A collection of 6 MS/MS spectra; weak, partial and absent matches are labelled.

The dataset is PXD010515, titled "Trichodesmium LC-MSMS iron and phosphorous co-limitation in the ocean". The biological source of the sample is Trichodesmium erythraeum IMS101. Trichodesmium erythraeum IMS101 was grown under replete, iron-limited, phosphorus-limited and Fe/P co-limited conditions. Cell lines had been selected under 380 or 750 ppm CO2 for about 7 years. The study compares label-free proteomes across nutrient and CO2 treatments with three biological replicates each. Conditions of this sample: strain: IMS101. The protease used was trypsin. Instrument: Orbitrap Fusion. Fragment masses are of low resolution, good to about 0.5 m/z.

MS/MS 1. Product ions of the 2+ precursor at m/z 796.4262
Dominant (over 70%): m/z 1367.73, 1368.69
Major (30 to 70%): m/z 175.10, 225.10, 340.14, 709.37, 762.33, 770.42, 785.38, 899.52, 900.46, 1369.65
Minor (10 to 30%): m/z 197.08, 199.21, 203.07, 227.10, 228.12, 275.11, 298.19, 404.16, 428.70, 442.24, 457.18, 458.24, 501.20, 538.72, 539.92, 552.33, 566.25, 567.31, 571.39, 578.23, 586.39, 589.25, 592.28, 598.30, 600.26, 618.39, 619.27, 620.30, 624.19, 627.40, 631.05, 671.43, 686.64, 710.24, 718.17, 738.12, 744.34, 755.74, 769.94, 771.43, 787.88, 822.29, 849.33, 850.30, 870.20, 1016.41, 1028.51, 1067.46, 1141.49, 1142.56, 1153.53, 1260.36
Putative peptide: SHPEIEEVAVVVQR (almost certain, 99%)
Formula: C69H114N20O23
Intensity explained: 34%
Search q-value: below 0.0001
Source protein: AMP-dependent synthetase and ligase (Tery_3820, Q10Y10)
Ions assigned: 175.10 y1 | 197.08 a2 | 225.10 b2 | 501.20 y4 | 571.39 y10(2+) | 600.26 y5 | 671.43 y6 | 709.37 b13(2+) | 770.42 y7 | 771.43 y7+i | 822.29 b7 | 899.52 y8 | 900.46 y8+i | 1028.51 y9 | 1141.49 y10 | 1142.56 y10+i | 1367.73 y12

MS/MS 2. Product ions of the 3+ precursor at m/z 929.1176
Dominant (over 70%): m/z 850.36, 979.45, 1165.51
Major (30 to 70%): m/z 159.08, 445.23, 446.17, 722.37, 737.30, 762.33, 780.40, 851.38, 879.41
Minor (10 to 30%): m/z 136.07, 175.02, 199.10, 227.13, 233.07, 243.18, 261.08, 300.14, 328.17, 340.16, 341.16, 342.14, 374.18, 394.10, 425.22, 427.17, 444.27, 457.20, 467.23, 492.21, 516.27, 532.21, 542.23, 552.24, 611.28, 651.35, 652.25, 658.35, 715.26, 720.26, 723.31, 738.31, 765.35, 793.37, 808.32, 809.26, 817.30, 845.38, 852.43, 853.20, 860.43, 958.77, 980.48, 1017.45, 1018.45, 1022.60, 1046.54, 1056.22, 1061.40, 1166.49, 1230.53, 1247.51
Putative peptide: LLDGTFADDLGEPYLWEGAAAIYER (almost certain, 99%)
Formula: C128H185N29O41
Intensity explained: 43%
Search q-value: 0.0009
Source protein: Amine oxidase (Tery_1383, Q115Y4)
Ions assigned: 136.07 Imm-Y | 159.08 Imm-W | 175.02 y1 | 199.10 a2 | 227.13 b2 | 342.14 b3 | 467.23 y3 | 651.35 y5 | 652.25 y5+i | 722.37 y6 | 723.31 y6+i | 793.37 y7 | 850.36 y8 | 851.38 y8+i | 979.45 y9 | 980.48 y9+i | 1061.40 b10 | 1165.51 y10 | 1166.49 y10+i | 1247.51 b12

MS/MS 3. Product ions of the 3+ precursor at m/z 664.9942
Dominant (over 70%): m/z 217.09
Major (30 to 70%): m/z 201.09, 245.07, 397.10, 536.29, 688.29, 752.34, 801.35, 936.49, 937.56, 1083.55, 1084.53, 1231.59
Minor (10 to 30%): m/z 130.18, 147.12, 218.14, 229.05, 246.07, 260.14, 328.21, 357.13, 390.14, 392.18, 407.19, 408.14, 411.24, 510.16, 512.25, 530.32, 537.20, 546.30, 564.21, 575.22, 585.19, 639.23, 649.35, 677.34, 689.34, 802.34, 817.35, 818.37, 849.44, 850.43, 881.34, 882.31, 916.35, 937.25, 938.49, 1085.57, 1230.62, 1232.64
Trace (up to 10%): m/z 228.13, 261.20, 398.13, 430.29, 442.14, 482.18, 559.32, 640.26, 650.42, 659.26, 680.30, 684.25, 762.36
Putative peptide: DIVQEVESLVEIESM(+15.99)EK (highly likely, 90%)
Formula: C84H141N19O34S
Intensity explained: 19%
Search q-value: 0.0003
Source protein: Nephrocystin 3-like N-terminal domain-containing protein (Tery_3205, Q10ZJ9)
Ions assigned: 147.12 y1 | 201.09 a2 | 229.05 b2 | 328.21 b3 | 510.16 y4 | 585.19 b5 | 639.23 y5 | 640.26 y5+i | 659.26 precursor-H2O(3+) | 684.25 b6 | 752.34 y6 | 850.43 b15-H2O(2+) | 881.34 y7

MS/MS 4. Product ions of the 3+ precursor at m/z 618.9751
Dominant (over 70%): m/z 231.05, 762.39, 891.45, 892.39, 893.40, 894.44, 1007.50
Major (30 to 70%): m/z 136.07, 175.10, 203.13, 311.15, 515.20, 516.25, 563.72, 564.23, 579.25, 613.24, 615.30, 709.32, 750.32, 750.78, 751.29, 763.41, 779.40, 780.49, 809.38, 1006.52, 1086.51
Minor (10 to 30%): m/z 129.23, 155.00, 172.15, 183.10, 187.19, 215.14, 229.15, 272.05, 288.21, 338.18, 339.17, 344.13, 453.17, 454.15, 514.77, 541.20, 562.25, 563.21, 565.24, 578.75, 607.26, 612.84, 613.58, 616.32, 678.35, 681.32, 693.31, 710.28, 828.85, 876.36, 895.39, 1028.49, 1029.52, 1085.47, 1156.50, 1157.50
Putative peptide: QAGVDVEAGHEFVNNIR (almost certain, 99%)
Formula: C79H123N25O27
Intensity explained: 33%
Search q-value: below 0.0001
Source protein: Phosphoribosylformylglycinamidine cyclo-ligase (purM, Q110U7)
Ions assigned: 172.15 a2 | 175.10 y1 | 183.10 b2-NH3 | 229.15 a3 | 288.21 y2 | 338.18 b4-H2O | 453.17 b5-H2O | 454.15 b5-NH3 | 515.20 y8(2+) | 516.25 y4 | 579.25 y10(2+) | 613.24 precursor-H2O(3+) | 615.30 y5 | 616.32 y5+i | 681.32 b7-H2O | 693.31 y12(2+) | 750.78 y13(2+) | 762.39 y6 | 828.85 y15(2+) | 891.45 y7 | 1028.49 y8 | 1029.52 y8+i | 1085.47 y9 | 1156.50 y10

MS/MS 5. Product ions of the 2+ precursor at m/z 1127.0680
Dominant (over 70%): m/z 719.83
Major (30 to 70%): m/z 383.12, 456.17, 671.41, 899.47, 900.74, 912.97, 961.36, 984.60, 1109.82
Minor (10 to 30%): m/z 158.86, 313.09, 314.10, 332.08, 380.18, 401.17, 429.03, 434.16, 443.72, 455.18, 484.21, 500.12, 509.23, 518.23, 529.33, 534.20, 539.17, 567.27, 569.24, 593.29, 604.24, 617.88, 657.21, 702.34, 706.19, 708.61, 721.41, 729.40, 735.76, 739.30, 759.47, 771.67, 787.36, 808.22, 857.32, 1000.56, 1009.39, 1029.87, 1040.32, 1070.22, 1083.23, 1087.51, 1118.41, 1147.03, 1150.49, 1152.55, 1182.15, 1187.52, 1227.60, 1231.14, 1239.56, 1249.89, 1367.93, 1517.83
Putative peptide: TETSIGTGAVSVSSAAVELAQM(+15.99)K (about even, 60%) or other (about even, 40%)
Ions assigned: 332.08 b3 | 401.17 b4-H2O | 729.40 b8-H2O | 899.47 b10-H2O | 961.36 y20(2+) | 1118.41 precursor-H2O(2+) | 1150.49 y11 | 1249.89 y12

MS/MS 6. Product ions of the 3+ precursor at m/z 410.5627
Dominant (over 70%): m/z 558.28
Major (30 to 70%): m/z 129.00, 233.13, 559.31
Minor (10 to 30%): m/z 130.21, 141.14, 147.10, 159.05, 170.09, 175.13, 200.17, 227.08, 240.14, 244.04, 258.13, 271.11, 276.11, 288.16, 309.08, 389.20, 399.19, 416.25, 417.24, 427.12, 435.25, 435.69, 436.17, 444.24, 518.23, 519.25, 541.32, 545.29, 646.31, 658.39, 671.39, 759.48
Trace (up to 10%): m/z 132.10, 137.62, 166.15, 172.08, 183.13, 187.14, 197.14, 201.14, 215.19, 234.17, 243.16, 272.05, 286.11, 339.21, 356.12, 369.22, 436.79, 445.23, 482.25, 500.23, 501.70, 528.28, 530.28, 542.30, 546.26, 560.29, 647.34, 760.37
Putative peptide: NLDQLKELEK (almost certain, 99%)
Formula: C53H92N14O19
Intensity explained: 31%
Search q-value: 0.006
Source protein: Alpha-1,4 glucan phosphorylase (Tery_3694, Q10YB9)
Ions assigned: 129.00 y1-H2O | 147.10 y1 | 200.17 a2 | 258.13 y2-H2O | 276.11 y2 | 389.20 y3 | 444.24 y7(2+) | 500.23 y4-H2O | 501.70 y8(2+) | 518.23 y4 | 558.28 y9(2+) | 646.31 y5 | 759.48 y6 | 760.37 y6+i